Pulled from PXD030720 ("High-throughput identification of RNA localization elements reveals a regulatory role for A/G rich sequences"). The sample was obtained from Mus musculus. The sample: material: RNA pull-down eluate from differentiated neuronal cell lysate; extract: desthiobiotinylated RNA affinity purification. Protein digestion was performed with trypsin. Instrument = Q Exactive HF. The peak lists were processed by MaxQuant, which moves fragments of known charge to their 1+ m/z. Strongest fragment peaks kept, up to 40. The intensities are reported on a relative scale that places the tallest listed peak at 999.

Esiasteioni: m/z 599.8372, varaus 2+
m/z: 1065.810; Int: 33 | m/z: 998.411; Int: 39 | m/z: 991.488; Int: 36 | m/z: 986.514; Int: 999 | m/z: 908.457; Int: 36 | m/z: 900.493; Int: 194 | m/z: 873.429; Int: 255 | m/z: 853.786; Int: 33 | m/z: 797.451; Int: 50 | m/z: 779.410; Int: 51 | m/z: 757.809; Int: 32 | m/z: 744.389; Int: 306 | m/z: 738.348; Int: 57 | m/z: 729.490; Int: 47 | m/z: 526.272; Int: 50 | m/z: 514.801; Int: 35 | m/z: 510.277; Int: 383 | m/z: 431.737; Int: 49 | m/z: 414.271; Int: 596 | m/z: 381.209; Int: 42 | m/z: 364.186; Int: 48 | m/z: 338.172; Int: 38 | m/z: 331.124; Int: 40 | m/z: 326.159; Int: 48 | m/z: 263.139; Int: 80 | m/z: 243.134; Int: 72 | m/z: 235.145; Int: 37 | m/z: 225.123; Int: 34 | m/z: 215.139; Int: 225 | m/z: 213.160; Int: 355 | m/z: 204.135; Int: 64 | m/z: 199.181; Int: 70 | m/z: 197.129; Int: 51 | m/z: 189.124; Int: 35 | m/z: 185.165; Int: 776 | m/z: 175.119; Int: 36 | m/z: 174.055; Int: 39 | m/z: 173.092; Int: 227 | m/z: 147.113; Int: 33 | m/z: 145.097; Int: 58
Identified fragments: 147.11 y_1, 185.17 a_2, 204.14 y_2, 213.16 b_2, 215.14 int. LE-CO, 225.12 int. LE-H2O, 243.13 int. LE, 331.12 int. SQD, 364.19 y_7-NH3++, 414.27 y_4, 744.39 y_7, 873.43 y_8, 986.51 y_9
Peptide call: VILESQDPLGK (confident)
Elemental formula: C53H91N13O18; Bond coverage: 6 of 10; Order not shown by the fragments: V1-I2, S5-D7, P8-L9